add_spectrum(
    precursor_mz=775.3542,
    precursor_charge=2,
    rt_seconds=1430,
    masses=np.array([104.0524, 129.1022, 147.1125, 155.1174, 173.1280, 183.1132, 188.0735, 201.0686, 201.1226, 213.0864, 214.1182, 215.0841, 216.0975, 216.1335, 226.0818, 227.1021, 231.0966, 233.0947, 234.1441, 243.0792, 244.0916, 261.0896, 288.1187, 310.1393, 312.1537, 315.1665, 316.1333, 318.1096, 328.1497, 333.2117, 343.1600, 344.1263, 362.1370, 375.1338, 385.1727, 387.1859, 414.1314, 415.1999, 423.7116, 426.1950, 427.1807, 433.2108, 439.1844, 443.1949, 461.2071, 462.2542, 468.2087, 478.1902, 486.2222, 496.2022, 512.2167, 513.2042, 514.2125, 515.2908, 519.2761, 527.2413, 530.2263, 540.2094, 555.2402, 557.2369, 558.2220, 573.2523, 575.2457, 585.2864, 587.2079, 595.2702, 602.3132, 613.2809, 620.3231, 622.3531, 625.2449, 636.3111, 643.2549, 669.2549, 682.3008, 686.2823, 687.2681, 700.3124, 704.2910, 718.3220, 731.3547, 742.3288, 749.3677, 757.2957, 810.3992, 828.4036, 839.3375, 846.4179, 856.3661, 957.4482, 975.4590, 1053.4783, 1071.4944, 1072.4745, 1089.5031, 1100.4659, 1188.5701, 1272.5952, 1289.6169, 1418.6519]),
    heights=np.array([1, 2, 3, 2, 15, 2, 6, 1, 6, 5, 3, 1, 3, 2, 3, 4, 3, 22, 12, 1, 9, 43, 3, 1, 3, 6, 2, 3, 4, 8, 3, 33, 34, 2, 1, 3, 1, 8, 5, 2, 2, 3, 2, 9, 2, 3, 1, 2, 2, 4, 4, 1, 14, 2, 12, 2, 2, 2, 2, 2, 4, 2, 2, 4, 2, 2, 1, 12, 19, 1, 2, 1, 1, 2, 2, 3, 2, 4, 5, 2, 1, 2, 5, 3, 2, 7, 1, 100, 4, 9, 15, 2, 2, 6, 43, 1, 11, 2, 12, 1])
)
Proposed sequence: METVNEPETGEVSK
Reliability: 99%
Modifications: none
Error: -2.5 ppm
Explained intensity: 86%
Observed mass: 1548.694 Da
Assigned peaks:
  147.1125 y1+
  234.1441 y2+
  333.2117 y3+
  462.2542 y4+
  519.2761 y5+
  620.3231 y6+
  749.3677 y7+
  846.4179 y8+
  423.7116 y8++
  975.4590 y9+
  1089.5031 y10+
  1188.5701 y11+
  1289.6169 y12+
  1418.6519 y13+
  261.0896 b2+
  362.1370 b3+
  461.2071 b4+
  575.2457 b5+
  704.2910 b6+
  129.1022 y1-H2O+
  216.1335 y2-H2O+
  602.3132 y6-H2O+
  731.3547 y7-H2O+
  828.4036 y8-H2O+
  415.1999 y8-NH3++
  957.4482 y9-H2O+
  1071.4944 y10-H2O+
  1072.4745 y10-NH3+
  1272.5952 y12-NH3+
  636.3111 y12-H2O++
  243.0792 b2-H2O+
  344.1263 b3-H2O+
  443.1949 b4-H2O+
  557.2369 b5-H2O+
  558.2220 b5-NH3+
  686.2823 b6-H2O+
  687.2681 b6-NH3+
  233.0947 a2+
  433.2108 a4+
  173.1280 int TV-CO
  183.1132 int TV-H2O
  201.1226 int TV
  213.0864 int ET-H2O
  214.1182 int VN
  216.0975 int NE-CO
  226.0818 int NE-H2O
  227.1021 int EP
  231.0966 int ET
  244.0916 int NE
  288.1187 int ETG
  310.1393 int PET-H2O
  315.1665 int TVN
  328.1497 int PET
  343.1600 int VNE
  385.1727 int PETG
  387.1859 int TGEV
  514.2125 int PETGE
  613.2809 int PETGEV
  104.0524 imm. M

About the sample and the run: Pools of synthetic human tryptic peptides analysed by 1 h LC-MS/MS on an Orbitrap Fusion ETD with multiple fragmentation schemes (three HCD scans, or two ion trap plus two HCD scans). The sample: run type: standard. Ions fragmented via HCD. These are synthetic peptides, not a digest.